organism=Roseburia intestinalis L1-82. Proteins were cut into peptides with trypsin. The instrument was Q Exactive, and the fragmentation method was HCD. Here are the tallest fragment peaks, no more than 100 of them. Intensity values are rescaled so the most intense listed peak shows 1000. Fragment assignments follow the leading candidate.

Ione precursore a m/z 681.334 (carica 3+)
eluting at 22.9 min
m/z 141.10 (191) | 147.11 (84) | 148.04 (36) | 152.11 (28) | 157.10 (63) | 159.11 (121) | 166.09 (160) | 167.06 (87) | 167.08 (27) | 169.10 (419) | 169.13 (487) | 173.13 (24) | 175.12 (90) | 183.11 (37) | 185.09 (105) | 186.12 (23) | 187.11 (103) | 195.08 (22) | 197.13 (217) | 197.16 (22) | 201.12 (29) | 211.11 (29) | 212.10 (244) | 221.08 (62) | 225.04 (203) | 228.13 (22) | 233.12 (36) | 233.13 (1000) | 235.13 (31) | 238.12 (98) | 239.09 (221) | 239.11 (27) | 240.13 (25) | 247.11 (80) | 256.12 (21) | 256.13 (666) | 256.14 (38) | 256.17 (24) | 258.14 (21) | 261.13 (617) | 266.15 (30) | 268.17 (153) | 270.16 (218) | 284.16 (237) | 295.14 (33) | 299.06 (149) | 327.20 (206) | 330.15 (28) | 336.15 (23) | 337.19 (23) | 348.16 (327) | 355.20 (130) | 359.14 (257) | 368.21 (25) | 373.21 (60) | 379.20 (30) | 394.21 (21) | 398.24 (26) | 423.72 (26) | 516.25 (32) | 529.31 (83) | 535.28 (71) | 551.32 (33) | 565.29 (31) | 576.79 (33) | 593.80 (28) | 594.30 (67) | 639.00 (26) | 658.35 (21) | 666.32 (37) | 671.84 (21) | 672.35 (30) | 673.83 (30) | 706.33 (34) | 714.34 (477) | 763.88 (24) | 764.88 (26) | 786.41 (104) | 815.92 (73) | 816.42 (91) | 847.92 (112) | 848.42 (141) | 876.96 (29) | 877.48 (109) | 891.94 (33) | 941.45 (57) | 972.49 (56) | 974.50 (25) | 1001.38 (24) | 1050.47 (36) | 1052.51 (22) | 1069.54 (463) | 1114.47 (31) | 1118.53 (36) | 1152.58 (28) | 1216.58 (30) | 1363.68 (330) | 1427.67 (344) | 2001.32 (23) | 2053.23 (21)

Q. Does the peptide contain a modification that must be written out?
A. Yes, report oxidation on M1 and oxidation on M9.

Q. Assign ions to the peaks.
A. y_1 +K (147.11), y_3 +PE (373.21), y_3++ (187.11), y_4 +R (529.31), y_5 +E (658.35), y_6 +Q (786.41), y_7 +W (972.49), y_8 +P (1069.54), y_8++ (535.28), y_9 +M[+15.9949] (1216.58), y_11 +PN (1427.67), y_11++ (714.34), y_12++ +V (763.88), y_14++ +PA (847.92), b_2 +M[+15.9949]I (261.13), b_3 +S (348.16), b_5 +PA (516.25), y_2-H2O (258.14), y_3-H2O (355.20), y_9-CH4SO (1152.58), y_11-CH4SO (1363.68), y_14-CH4SO++ (815.92), b_2-CH4SO (197.13), b_3-CH4SO (284.16), b_3-H2O (330.15), b_6-CH4SO (551.32), a_2 (233.13), int. SPA-H2O (238.12), int. SPA (256.13), int. PAV (268.17), int. PNM[+15.9949] (359.14), y_14-CH4SO++ isotope (816.42), y_14++ isotope (848.42)

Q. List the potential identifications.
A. M[+15.9949]ISPAVPNM[+15.9949]PWQERPEK
Estimated probability: 99%
Also possible: none in contention